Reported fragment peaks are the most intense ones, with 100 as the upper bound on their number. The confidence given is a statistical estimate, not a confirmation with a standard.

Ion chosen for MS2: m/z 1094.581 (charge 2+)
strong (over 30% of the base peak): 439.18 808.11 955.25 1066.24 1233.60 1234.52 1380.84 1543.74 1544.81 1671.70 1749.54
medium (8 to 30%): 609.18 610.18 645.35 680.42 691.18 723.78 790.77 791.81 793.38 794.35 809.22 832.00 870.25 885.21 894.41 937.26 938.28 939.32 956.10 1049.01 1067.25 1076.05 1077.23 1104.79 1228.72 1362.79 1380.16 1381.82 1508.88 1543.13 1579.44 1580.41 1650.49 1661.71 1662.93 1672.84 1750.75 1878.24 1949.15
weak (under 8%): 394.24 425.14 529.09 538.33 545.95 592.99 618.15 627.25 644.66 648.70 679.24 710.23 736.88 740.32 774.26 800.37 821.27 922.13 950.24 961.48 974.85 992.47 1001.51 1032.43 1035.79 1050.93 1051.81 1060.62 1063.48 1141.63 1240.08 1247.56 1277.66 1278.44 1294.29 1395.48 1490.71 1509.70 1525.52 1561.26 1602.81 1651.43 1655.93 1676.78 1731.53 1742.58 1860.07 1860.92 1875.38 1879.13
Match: VSQMAQYFEPLTLAAVGAASK(+6)
Reliability: very high
Modifications: a heavy SILAC label on K21 | Elemental formula: C92[13C]6H156N24O30S | Calculated monoisotopic mass: 2187.1341 Da | Share of listed intensity explained: 64% | Backbone bonds with an ion: 12 of 20 | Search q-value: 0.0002 | Taxon: Mus musculus | Observed mass: 2187.147 Da
Peak labels: y5 439.18, y6 538.33, y7 609.18, b6-H2O 627.25, b6 645.35, y8 680.42, y14++ 691.18, y9 793.38, y9 13C 794.35, b7 808.11, b7 13C 809.22, y10 894.41, b8-H2O 937.26, b8-NH3 938.28, b8-NH3 13C 939.32, b8 955.25, b8 13C 956.10, y19++ 1001.51, b9-H2O 1066.24, y12 1104.79, y13 1233.60, y13 13C 1234.52, y14-H2O 1362.79, y14 1380.84, y14 13C 1381.82, b12 1395.48, b13-H2O 1490.71, b13 1508.88, b13 13C 1509.70, y15 1543.74, y15 13C 1544.81, b14 1579.44, b14 13C 1580.41, b15 1650.49, b15 13C 1651.43, y16 1671.70, y16 13C 1672.84, b16 1749.54

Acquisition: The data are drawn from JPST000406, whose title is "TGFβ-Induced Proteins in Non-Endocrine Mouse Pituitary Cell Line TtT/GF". Source organism: Mus musculus. Conditions of this sample: strain: TtT/GF; material: cultured cells; silac mix: vehicle (light) and SB431542 TGFβ receptor I inhibitor (heavy); fraction: fraction 9. Enzyme used for proteolysis: trypsin. Spectra from LTQ Orbitrap. Expect fragment mass errors of up to 0.5 m/z.